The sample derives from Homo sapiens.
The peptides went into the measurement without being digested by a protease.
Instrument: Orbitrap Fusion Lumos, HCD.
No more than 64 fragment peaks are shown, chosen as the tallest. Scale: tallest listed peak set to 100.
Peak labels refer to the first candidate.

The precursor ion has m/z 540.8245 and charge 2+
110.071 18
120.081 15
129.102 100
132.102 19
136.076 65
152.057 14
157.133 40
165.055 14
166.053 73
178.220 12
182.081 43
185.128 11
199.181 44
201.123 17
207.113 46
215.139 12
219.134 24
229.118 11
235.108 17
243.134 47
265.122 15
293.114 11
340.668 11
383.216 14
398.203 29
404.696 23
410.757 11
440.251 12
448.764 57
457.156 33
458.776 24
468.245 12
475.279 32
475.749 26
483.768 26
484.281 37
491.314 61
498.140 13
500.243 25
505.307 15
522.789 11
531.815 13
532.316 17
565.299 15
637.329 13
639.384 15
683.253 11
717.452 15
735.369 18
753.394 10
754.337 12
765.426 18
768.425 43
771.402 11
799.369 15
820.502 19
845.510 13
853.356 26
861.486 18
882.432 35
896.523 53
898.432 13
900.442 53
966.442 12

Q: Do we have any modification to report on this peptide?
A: No reportable modification.

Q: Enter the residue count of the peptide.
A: 9 residues.

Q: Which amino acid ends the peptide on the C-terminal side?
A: Leucine or isoleucine (L/I)

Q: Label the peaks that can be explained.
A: 132.102 y1; 398.203 y3; 639.384 y5; 768.425 y6; 896.523 y7; 448.764 y7^2; 505.307 y8^2; 185.128 b2; 820.502 b7; 410.757 b7^2; 475.279 b8^2; 243.134 y2-H2O; 440.251 y7-NH3^2; 157.133 a2; 531.815 precursor-H2O^2; 532.316 precursor-NH3^2; 110.071 imm. H

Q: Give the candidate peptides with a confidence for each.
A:
* ALKEKIHEL, probability 0.99